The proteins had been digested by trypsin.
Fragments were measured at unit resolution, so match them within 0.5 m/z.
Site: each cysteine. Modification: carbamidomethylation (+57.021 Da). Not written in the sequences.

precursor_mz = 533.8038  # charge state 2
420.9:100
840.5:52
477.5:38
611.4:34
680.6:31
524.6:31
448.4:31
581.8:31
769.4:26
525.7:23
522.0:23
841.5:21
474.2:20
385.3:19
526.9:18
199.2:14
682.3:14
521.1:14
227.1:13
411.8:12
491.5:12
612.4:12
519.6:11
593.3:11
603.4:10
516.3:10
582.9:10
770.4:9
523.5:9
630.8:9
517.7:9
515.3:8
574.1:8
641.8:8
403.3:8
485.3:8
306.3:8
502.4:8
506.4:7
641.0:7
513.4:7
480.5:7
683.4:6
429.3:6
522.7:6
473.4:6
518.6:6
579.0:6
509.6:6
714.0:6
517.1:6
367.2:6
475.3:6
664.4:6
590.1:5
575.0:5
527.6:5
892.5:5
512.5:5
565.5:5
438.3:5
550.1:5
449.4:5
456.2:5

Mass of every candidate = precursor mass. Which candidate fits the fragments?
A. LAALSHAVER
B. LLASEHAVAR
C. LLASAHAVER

C fits best. b and y ion matches: 9 for A, 8 for B and 15 for C.

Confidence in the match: 99%
Fragment matches: 403.3 = y3 | 474.2 = y4 | 611.4 = y5 | 306.3 = y5^2+ | 682.3 = y6 | 769.4 = y7 | 840.5 = y8 | 420.9 = y8^2+ | 477.5 = y9^2+ | 227.1 = b2 | 593.3 = b6 | 892.5 = b9 | 367.2 = b4-18 | 438.3 = b5-18 | 199.2 = a2 | 385.3 = b4 or y7^2+ | 524.6 = precursor-18^2+ | 475.3 = y4 isotope | 612.4 = y5 isotope | 683.4 = y6 isotope | 770.4 = y7 isotope | 841.5 = y8 isotope